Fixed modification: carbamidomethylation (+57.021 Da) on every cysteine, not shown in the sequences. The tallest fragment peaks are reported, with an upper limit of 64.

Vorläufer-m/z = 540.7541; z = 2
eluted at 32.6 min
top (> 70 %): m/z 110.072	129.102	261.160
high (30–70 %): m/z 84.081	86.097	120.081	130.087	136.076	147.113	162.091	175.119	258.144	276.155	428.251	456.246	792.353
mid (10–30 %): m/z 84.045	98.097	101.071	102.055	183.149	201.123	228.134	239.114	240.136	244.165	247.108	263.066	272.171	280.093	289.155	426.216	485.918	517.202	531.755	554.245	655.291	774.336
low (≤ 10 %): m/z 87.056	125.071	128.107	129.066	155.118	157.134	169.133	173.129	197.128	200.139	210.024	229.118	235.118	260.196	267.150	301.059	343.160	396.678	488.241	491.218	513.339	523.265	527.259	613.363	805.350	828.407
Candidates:
#1 (+26)-VYHTYDEK | moderate, 75%
Ions assigned:
* 147.11 = y1
* 276.16 = y2
* 554.25 = y4
* 655.29 = y5
* 792.35 = y6
* 396.68 = y6(2+)
* 289.16 = b2
* 426.22 = b3
* 527.26 = b4
* 805.35 = b6
* 129.10 = y1-H2O
* 130.09 = y1-NH3
* 258.14 = y2-H2O
* 774.34 = y6-H2O
* 98.10 = a1
* 261.16 = a2
* 517.20 = int(HTYD)
* 84.05 = Imm-E-H2O
* 84.08 = Imm-K-NH3
* 102.06 = Imm-E
* 110.07 = Imm-H
* 136.08 = Imm-Y

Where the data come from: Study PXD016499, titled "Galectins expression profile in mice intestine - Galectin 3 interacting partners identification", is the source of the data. The sample material stems from Mus musculus. Sample conditions: strain: C57BL/6; material: jejunum enterocytes. The digesting enzyme was trypsin. How were the ions fragmented? By HCD.